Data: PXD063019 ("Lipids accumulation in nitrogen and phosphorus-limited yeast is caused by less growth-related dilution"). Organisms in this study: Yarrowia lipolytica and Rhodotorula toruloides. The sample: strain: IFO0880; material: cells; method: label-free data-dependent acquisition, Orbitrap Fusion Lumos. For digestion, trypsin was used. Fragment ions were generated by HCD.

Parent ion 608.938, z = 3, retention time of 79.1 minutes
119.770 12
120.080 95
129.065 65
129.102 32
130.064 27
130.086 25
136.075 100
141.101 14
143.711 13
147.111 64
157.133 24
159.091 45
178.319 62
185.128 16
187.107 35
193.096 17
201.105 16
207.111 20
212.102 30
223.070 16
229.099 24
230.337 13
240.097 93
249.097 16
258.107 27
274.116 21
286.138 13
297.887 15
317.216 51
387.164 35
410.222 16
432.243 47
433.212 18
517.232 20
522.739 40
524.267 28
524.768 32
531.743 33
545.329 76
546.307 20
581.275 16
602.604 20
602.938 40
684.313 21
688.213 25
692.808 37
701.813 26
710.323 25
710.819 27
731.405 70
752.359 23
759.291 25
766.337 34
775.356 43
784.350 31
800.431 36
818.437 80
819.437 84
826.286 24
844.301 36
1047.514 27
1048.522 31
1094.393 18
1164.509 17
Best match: EQFSDGVGYSWIDGLK + an aluminium ion in place of three protons (+23.958 Da) (site open)
Confidence: 0.90
Observed mass: 1823.792 Da
Peak annotations: 136.075 = Y immonium, 120.080 = F immonium, 240.097 = b2-H2O+, 819.437 = y7+ isotope, 818.437 = y7+, 545.329 = y5+, 731.405 = y6+, 147.111 = y1+, 317.216 = y3+, 432.243 = y4+, 159.091 = W immonium, 602.938 = p-H2O+++, 844.301 = b8+, 800.431 = y7-H2O+, 387.164 = b3-H2O+, 129.102 = y1-H2O+, 784.350 = y14++, 258.107 = b2+, 710.819 = y13++, 701.813 = y13-H2O++, 130.086 = y1-NH3+, 688.213 = b6+, 826.286 = b8-H2O+, 274.116 = int(SW), 1094.393 = b10+, 286.138 = int(IDG)